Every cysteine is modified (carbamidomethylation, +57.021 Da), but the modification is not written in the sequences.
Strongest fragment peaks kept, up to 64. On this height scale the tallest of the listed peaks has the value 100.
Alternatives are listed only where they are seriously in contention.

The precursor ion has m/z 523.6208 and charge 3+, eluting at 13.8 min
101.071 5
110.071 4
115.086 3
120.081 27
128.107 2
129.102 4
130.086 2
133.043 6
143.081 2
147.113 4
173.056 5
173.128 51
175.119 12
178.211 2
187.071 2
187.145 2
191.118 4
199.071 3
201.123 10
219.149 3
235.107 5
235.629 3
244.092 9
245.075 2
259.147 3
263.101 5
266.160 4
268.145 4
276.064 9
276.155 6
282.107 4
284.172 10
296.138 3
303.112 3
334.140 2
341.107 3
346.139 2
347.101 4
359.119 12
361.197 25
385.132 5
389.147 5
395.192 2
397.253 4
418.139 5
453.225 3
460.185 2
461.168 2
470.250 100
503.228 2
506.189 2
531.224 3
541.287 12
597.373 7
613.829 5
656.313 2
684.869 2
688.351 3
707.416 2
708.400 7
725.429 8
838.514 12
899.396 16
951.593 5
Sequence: TVAACDLLQSLLHK (confidence 0.99)
Calculated monoisotopic mass: 1567.8392 Da
Error: +0.9 ppm
Backbone bonds with an ion: 10 of 13
Observed mass: 1567.841 Da
Peak labels: 147.113 y1, 284.172 y2, 397.253 y3, 597.373 y5, 725.429 y6, 838.514 y7, 951.593 y8, 613.829 y10++, 684.869 y12++, 201.123 b2, 503.228 b5, 129.102 y1-H2O, 130.086 y1-NH3, 266.160 y2-H2O, 707.416 y6-H2O, 708.400 y6-NH3, 173.128 a2, 303.112 AAC internal, 347.101 ACD internal, 389.147 CDL internal, 418.139 AACD internal, 460.185 ACDL internal, 101.071 imm(Q), 110.071 imm(H), 133.043 imm(C(cam))

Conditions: Experimental condition: material: cells. Protease for the digest: trypsin. MS used: Orbitrap Fusion Lumos.